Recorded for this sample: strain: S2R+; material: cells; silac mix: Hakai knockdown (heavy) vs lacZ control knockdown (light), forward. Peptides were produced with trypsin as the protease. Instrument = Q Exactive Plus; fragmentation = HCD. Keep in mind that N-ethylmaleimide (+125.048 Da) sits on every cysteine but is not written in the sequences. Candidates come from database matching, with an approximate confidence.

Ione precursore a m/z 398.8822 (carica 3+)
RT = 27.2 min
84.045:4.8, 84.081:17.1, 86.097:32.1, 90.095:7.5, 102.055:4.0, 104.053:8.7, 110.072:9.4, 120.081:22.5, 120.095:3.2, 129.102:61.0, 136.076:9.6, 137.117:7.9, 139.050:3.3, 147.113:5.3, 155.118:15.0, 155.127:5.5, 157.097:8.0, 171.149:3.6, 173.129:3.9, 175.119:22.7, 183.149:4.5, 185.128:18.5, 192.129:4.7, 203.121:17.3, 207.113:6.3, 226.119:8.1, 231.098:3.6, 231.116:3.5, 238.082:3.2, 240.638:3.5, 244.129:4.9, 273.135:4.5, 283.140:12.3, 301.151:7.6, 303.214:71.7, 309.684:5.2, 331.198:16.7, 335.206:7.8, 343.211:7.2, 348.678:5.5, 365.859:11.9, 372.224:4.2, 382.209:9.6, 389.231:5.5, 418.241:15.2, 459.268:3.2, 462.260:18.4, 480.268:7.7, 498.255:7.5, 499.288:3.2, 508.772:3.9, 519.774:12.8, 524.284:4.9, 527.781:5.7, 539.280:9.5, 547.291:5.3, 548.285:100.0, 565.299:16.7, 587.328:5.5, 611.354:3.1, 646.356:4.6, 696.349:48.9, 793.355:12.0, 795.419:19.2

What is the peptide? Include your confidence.
VGDKVFMDKR
Est. probability: 0.99
Alternatives: none found

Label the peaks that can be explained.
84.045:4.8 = n/a, 84.081:17.1 = imm K-17, 86.097:32.1 = n/a, 90.095:7.5 = n/a, 102.055:4.0 = n/a, 104.053:8.7 = imm M, 110.072:9.4 = n/a, 120.081:22.5 = imm F, 120.095:3.2 = n/a, 129.102:61.0 = a2, 136.076:9.6 = n/a, 137.117:7.9 = n/a, 139.050:3.3 = n/a, 147.113:5.3 = n/a, 155.118:15.0 = n/a, 155.127:5.5 = n/a, 157.097:8.0 = b2, 171.149:3.6 = n/a, 173.129:3.9 = n/a, 175.119:22.7 = y1, 183.149:4.5 = n/a, 185.128:18.5 = n/a, 192.129:4.7 = n/a, 203.121:17.3 = n/a, 207.113:6.3 = n/a, 226.119:8.1 = n/a, 231.098:3.6 = n/a, 231.116:3.5 = n/a, 238.082:3.2 = n/a, 240.638:3.5 = n/a, 244.129:4.9 = a3, 273.135:4.5 = n/a, 283.140:12.3 = n/a, 301.151:7.6 = int(GDK), 303.214:71.7 = y2, 309.684:5.2 = n/a, 331.198:16.7 = n/a, 335.206:7.8 = n/a, 343.211:7.2 = n/a, 348.678:5.5 = y5(2+), 365.859:11.9 = y9(3+), 372.224:4.2 = n/a, 382.209:9.6 = b4-18, 389.231:5.5 = n/a, 418.241:15.2 = y3, 459.268:3.2 = n/a, 462.260:18.4 = y7(2+), 480.268:7.7 = n/a, 498.255:7.5 = n/a, 499.288:3.2 = b5, 508.772:3.9 = n/a, 519.774:12.8 = y8(2+), 524.284:4.9 = n/a, 527.781:5.7 = n/a, 539.280:9.5 = y9-18(2+), 547.291:5.3 = n/a, 548.285:100.0 = y9(2+), 565.299:16.7 = n/a, 587.328:5.5 = n/a, 611.354:3.1 = n/a, 646.356:4.6 = b6, 696.349:48.9 = y5, 793.355:12.0 = n/a, 795.419:19.2 = y6